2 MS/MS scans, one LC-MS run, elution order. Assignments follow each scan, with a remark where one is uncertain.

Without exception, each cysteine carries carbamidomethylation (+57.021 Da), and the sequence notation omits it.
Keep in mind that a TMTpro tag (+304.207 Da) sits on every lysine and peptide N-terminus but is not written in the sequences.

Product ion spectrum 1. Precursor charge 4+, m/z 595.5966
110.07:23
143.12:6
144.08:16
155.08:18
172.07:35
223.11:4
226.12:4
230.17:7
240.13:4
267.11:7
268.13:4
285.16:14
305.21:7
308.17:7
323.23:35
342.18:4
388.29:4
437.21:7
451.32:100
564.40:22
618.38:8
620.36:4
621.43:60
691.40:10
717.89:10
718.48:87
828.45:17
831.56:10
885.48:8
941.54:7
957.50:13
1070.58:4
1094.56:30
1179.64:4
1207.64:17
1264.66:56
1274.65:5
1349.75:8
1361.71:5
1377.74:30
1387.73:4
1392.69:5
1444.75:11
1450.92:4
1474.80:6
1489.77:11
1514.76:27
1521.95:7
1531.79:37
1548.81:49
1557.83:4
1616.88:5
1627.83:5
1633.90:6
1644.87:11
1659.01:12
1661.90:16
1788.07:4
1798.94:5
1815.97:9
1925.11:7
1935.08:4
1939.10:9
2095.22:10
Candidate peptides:
* NGIGIHEHASIDLPGIK (moderate, 75%)
* another sequence or form (very low, 25%)
Measured neutral mass: 2378.357 Da
Peak annotations: 110.07 [immonium H]; 155.08 [int. PG]; 267.11 [int. HE]; 305.21 [intact tag]; 308.17 [int. GIH]; 437.21 [int. GIHE]; 451.32 [y1]; 564.40 [y2]; 621.43 [y3]; 718.48 [y4]; 831.56 [y5]; 1531.79 [b12-NH3]; 1548.81 [b12]; 1633.90 [a13]; 1644.87 [b13-NH3]; 1661.90 [b13]; 1798.94 [b15-NH3]; 1815.97 [b15]

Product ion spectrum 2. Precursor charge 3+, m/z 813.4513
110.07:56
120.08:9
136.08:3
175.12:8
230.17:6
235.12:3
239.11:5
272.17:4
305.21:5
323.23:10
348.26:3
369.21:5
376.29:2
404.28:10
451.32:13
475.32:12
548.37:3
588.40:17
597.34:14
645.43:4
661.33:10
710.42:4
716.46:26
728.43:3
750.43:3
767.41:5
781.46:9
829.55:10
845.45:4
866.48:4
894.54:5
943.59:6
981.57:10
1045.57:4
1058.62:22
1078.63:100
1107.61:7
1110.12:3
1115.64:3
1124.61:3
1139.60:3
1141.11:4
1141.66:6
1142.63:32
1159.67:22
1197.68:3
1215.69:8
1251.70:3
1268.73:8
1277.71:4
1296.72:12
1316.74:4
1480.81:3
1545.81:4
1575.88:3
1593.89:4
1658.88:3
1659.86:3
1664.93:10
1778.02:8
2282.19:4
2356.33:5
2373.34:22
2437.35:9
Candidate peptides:
* VAIQLNDTHPSLAIPELM[Oxidation]R (very high, 99%)
Calculated mass: 2437.3324 Da
Explained intensity: 77%
Measured neutral mass: 2437.332 Da
Peak annotations: 110.07 [immonium H]; 175.12 [y1]; 235.12 [int. HP]; 239.11 [int. TH]; 305.21 [intact tag]; 369.21 [int. PSLA]; 376.29 [a1]; 404.28 [b1]; 475.32 [b2]; 588.40 [b3]; 597.34 [y5-CH4SO]; 661.33 [y5]; 710.42 [y6-CH4SO]; 716.46 [b4]; 781.46 [y7-CH4SO]; 829.55 [b5]; 845.45 [y7]; 894.54 [y8-CH4SO]; 943.59 [b6]; 981.57 [y9-CH4SO]; 1045.57 [y9]; 1058.62 [b7]; 1078.63 [y10-CH4SO]; 1124.61 [y10-H2O]; 1141.66 [b8-H2O]; 1142.63 [y10]; 1159.67 [b8]; 1215.69 [y11-CH4SO]; 1268.73 [a9]; 1296.72 [b9]; 1316.74 [y12-CH4SO]; 1480.81 [b11]; 1545.81 [y14-CH4SO]; 1575.88 [b12-H2O]; 1593.89 [b12]; 1658.88 [y15-CH4SO]; 1664.93 [b13]; 1778.02 [b14]

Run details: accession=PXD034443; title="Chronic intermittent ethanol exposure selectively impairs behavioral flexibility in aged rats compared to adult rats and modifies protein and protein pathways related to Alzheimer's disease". Source species: Rattus norvegicus. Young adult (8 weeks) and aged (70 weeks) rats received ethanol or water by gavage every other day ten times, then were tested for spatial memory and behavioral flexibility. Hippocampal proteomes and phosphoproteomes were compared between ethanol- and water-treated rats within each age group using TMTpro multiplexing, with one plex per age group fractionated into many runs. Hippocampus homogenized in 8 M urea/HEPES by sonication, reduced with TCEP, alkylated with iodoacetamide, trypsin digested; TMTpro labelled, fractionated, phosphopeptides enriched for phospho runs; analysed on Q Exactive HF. Recorded for this sample: material: hippocampus; time: young adult (8 weeks old at start); tmt mix: ethanol gavage and water gavage rats; fraction: 5. Digestion was done with trypsin. Spectra were acquired on Q Exactive HF.